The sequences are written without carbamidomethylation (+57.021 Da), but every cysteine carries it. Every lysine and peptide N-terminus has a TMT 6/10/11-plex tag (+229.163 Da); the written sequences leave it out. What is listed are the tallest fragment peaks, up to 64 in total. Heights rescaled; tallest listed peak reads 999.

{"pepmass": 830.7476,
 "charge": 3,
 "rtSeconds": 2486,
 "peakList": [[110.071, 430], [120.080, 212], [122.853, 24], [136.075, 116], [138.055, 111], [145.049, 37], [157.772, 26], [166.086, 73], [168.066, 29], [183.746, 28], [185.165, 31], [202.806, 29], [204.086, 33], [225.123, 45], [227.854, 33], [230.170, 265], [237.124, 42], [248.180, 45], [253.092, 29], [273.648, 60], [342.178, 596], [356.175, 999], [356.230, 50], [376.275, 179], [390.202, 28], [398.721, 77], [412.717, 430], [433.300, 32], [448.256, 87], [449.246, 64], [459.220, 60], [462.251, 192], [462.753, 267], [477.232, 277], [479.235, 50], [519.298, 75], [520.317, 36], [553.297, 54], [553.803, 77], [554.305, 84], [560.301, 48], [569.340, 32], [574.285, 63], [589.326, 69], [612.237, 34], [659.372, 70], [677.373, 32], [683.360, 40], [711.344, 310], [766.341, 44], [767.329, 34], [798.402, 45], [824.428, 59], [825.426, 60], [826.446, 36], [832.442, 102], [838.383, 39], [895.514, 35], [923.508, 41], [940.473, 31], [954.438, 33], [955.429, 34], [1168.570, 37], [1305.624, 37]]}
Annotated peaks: 166.09 (y1 +F), 237.12 (y2 +A), 390.20 (b1 +C), 477.23 (b2 +S), 574.29 (b3 +P), 711.34 (b4 +H), 356.18 (b4^2), 824.43 (b5 +L), 412.72 (b5^2), 462.25 (b6^2 +V), 459.22 (b2-H2O), 110.07 (imm(H)), 120.08 (imm(F)), 136.08 (imm(Y)), 230.17 (whole tag), 825.43 (b5 iso1)
Likeliest peptide: CSPHLVLSALTSDNHGATYAF
Posterior probability: 0.90
PTMs: only the fixed ones | Monoisotopic mass: 2489.2212 Da | Mass error: -0.1 ppm | Backbone bonds with an ion: 8 of 20 | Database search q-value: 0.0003 | From protein: Hemopexin (HPX, P02790) | Taxon: Homo sapiens | Peptide ends: one end was not made by the enzyme | Residues the ladder does not order: L7-Y19

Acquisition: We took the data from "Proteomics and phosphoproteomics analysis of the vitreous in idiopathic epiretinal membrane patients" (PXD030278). Sample origin: Homo sapiens. The sample: material: vitreous humor. Proteins were subjected to digestion with trypsin. The instrument was Orbitrap Exploris 480, and the fragmentation method was HCD.